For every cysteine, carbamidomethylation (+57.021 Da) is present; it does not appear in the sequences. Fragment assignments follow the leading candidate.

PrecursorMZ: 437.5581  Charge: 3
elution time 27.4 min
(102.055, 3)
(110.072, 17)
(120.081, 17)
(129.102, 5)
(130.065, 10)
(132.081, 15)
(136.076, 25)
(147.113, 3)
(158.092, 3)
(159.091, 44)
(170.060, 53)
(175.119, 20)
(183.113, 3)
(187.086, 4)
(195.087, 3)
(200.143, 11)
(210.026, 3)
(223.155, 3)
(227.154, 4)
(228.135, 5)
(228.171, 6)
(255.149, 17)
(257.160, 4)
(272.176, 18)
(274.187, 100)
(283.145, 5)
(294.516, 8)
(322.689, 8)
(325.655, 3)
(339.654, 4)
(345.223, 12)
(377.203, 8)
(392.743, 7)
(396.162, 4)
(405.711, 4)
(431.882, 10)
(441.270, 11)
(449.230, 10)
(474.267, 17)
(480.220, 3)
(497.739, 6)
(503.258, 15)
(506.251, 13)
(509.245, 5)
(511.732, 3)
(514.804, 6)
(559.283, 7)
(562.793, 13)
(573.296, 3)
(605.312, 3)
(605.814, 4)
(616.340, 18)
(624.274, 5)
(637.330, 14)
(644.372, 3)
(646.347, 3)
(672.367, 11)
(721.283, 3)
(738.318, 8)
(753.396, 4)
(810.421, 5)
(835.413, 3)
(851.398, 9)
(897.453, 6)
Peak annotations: y1 +R (175.119); y2 +V (274.187); y4 +ND (503.258); y5 +I (616.340); y6 +H (753.396); y6++ (377.203); y7 +G (810.421); y7++ (405.711); y8 +S (897.453); y8++ (449.230); y9++ +N (506.251); y10++ +L (562.793); y1-NH3 (158.092); y2-NH3 (257.160); y9-NH3++ (497.739); b6-NH3++ (339.654); a2 (272.176); p-NH3+++ (431.882); internal-GH (195.087); internal-LN (228.135); internal-NSGH (396.162); internal-HIND (480.220); H immonium (110.072); W immonium (159.091)
Top candidate: WLNSGHINDVR
Conf.: 99%
Lower-ranked matches: none
Mods: none
Formula: C57H87N19O17
Calculated mass: 1309.6527 Da
Bonds covered: 9 of 10
Protein: Protein phosphatase 1 regulatory subunit 12A (PPP1R12A, O14974)
Residues: 184-194
Precursor neutral mass: 1309.652 Da

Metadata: Organism of origin: Homo sapiens. Sample details: strain: HUVEC; material: endothelial cell lysate immunoprecipitate; genotype: p130Cas 15F mutant overexpression; treatment: VEGF; time: 30 min; extract: p130Cas IP; method: nanoLC-MS/MS Q Exactive, label-free DDA. Precursors were fragmented using HCD.